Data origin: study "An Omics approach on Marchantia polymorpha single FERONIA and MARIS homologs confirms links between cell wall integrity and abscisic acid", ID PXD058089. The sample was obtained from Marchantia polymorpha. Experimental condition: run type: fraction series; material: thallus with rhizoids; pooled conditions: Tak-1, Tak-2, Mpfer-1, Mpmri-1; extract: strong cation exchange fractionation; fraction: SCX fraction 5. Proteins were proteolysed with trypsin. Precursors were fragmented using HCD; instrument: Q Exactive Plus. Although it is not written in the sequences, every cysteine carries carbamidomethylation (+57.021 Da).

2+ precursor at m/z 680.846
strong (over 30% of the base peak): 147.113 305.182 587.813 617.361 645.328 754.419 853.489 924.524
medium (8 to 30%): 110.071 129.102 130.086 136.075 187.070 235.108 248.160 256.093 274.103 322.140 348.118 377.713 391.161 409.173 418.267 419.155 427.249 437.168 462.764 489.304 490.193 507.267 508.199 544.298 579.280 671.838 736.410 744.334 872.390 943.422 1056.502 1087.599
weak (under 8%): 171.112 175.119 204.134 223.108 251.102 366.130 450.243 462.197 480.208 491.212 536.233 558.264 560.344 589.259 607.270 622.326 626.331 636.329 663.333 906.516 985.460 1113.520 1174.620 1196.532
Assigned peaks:
Imm-H: 110.071
y(1)-H2O: 129.102
y(1)-NH3: 130.086
Imm-Y: 136.075
y(1): 147.113
internal-AV: 171.112
b(2): 187.070
internal-SY-CO: 223.108
internal-YA: 235.108
y(2): 248.160
internal-SY: 251.102
b(3)-H2O: 256.093
b(3): 274.103
y(3): 305.182
internal-SYA: 322.140
internal-N[+0.9840]SY-H2O: 348.118
internal-N[+0.9840]SY: 366.130
y(8)^2: 377.713
a(4): 409.173
y(4): 418.267
b(4)-H2O: 419.155
y(9)^2: 427.249
b(4): 437.168
y(10)^2: 462.764
a(5): 480.208
y(5): 489.304
b(5)-H2O: 490.193
b(5): 508.199
y(11)^2: 544.298
y(6): 560.344
a(6): 579.280
y(12)^2: 587.813
b(6)-H2O: 589.259
b(6): 607.270
y(7): 617.361
y(13)-H2O^2: 636.329
y(13)^2: 645.328
p-H2O^2: 671.838
y(8)-H2O: 736.410
b(7): 744.334
y(8): 754.419
y(9): 853.489
b(9): 872.390
y(10)-H2O: 906.516
y(10): 924.524
b(10): 943.422
b(11): 1056.502
y(11): 1087.599
b(12): 1113.520
y(12): 1174.620
Peptide call: AN[+0.9840]SYAVHGAALGTK 0.99
Modifications: deamidation on N2; Protein: transketolase (AXG93_3340s1130, A0A176VV86); Residues whose order the peaks leave open: none